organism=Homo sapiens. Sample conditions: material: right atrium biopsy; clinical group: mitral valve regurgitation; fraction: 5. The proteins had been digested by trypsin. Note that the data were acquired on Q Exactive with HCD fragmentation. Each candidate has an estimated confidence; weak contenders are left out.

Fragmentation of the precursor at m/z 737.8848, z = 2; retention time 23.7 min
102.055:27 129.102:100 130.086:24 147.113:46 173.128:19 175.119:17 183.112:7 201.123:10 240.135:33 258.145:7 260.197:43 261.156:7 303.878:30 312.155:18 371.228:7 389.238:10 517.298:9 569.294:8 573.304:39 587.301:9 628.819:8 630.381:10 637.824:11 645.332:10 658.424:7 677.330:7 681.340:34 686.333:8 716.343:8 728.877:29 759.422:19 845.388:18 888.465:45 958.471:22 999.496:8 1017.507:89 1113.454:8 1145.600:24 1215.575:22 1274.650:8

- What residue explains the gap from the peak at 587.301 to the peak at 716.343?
  They sit 129.042 apart, and that matches glutamate (E) (residue mass 129.043).

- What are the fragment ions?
  immonium E 102.055 | y1-H2O+ 129.102 | y1-NH3+ 130.086 | y1+ 147.113 | a2+ 173.128 | b2-H2O+ 183.112 | b2+ 201.123 | internal EK-H2O 240.135 | internal EK 258.145 | y2+ 260.197 | b3-H2O+ 312.155 | y3-H2O+ 371.228 | y3+ 389.238 | y4+ 517.298 | b5-H2O+ 569.294 | y9++ 573.304 | b5+ 587.301 | y10-H2O++ 628.819 | y5+ 630.381 | y10++ 637.824 | y11++ 681.340 | b6+ 716.343 | precursor-H2O++ 728.877 | y6+ 759.422 | b7+ 845.388 | y7+ 888.465 | b8+ 958.471 | y8-H2O+ 999.496 | y8+ 1017.507 | y9+ 1145.600 | b10+ 1215.575 | y10+ 1274.650

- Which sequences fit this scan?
  LSEKEEEIQELK (99%)

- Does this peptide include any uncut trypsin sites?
  After K4; 1 in total.

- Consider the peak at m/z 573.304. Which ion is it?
  The ion at m/z 573.304 is y9++, corresponding to the last 9 residues (KEEEIQELK), charge 2+.

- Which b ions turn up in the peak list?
  b2, b5, b6, b7, b8 and b10.